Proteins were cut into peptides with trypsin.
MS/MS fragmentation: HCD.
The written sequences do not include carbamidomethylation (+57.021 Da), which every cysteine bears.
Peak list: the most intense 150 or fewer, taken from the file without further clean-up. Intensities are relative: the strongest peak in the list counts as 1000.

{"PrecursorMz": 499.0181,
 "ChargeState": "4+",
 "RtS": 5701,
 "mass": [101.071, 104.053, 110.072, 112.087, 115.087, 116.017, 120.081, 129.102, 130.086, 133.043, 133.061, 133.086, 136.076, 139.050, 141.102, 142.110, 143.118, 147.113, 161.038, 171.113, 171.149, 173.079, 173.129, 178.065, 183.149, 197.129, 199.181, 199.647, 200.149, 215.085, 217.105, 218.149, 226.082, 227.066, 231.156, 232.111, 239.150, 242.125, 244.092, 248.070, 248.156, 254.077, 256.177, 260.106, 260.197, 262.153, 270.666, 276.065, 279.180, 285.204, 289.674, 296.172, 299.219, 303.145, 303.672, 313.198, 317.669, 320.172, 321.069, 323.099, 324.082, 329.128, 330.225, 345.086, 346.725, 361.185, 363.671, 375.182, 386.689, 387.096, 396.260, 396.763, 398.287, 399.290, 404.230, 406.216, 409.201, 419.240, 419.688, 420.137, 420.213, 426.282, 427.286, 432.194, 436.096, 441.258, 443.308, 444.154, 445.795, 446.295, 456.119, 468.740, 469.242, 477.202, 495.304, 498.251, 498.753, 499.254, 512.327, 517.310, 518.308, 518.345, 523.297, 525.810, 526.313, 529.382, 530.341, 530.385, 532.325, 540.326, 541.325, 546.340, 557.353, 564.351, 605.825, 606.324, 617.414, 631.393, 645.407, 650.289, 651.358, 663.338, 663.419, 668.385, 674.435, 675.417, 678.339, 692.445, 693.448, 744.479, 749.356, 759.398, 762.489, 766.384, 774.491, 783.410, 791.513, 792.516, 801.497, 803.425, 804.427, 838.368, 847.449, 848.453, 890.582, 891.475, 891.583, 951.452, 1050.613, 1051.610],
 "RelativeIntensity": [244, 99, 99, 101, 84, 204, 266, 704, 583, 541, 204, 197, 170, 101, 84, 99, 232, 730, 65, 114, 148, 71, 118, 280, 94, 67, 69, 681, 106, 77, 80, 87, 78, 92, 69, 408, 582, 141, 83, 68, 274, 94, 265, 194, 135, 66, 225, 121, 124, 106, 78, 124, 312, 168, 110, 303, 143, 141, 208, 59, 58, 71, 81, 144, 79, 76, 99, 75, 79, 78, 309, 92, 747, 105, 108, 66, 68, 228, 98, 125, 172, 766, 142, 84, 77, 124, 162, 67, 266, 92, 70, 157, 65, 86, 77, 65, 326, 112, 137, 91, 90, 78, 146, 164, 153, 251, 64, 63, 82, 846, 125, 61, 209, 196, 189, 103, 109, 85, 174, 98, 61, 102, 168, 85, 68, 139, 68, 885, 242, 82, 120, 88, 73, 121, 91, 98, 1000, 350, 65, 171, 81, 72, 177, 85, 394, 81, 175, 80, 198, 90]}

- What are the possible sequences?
  VRGLNQDCCVVYRLIK
Est. probability: 0.99

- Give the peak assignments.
  Imm-Q 101.071; Imm-R-NH3 112.087; b2-NH3^2 120.081; y1-H2O 129.102; y1-NH3 130.086; Imm-C(cam) 133.043; Imm-Y 136.076; int. GL-CO 143.118; y1 147.113; int. GL 171.113; int. CV-CO 232.111; b2-NH3 239.150; int. QD 244.092; int. DC-CO 248.070; b2 256.177; int. CV 260.106; y2 260.197; b5-NH3^2 262.153; b5^2 270.666; int. DC 276.065; a3 285.204; b3-NH3 296.172; b3 313.198; int. YR 320.172; int. CC 321.069; y5^2 346.725; y6^2 396.260; y6^2 isotope 396.763; a4 398.287; a4 isotope 399.290; int. VYR 419.240; int. CCV 420.137; b4 426.282; b4 isotope 427.286; int. DCC 436.096; int. RGLN 441.258; y7^2 445.795; y7^2 isotope 446.295; a5 512.327; int. VVYR 518.308; b5-NH3 523.297; y8^2 525.810; y8^2 isotope 526.313; y4 529.382; y4 isotope 530.385; int. VYRL 532.325; b5 540.326; b5 isotope 541.325; int. YRLI 546.340; y9^2 605.825; y9^2 isotope 606.324; b6-NH3 651.358; y10^2 663.338; b6 668.385; y5-NH3 675.417; y5 692.445; y5 isotope 693.448; b7-NH3 766.384; y6-NH3 774.491; b7 783.410; y6 791.513; y6 isotope 792.516; y7 890.582; y7 isotope 891.583; y8 1050.613; y8 isotope 1051.610